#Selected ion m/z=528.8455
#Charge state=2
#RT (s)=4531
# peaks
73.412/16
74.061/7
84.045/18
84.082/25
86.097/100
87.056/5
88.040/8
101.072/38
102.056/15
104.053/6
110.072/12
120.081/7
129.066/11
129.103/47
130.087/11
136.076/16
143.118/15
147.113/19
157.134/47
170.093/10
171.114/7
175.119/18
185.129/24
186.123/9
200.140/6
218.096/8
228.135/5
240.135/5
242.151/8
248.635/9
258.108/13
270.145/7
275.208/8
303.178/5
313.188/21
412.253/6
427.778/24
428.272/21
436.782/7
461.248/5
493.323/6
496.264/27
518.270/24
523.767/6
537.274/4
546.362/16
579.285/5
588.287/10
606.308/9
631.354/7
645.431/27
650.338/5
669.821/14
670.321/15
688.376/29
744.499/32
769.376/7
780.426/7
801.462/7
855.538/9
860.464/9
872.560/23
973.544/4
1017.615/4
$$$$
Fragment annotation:
m/z 147.113: y1 +K
m/z 275.208: y2 +K
m/z 546.362: y5 +SAL
m/z 645.431: y6 +V
m/z 744.499: y7 +V
m/z 872.560: y8 +Q
m/z 436.782: y8^2
m/z 493.323: y9^2 +L
m/z 185.129: b2 +AL
m/z 313.188: b3 +Q
m/z 412.253: b4 +V
m/z 129.103: y1-H2O
m/z 130.087: y1-NH3
m/z 855.538: y8-NH3
m/z 427.778: y8-H2O^2
m/z 428.272: y8-NH3^2
m/z 157.134: a2
m/z 200.140: int. QV-CO
m/z 228.135: int. QV
m/z 242.151: int. LQ
m/z 84.045: imm(Q-NH3)
m/z 84.082: imm(K-NH3)
m/z 86.097: imm(L/I)
m/z 101.072: imm(Q)
Top hit: ALQVVSALKK (almost certain)
Modified residues: none | Precursor error: +5.8 ppm | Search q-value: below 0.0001 | Species: Mus musculus | Measured neutral mass: 1055.676 Da

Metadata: Sample organism: Mus musculus. Protein cleavage by trypsin. Measured on Q Exactive Plus (HCD).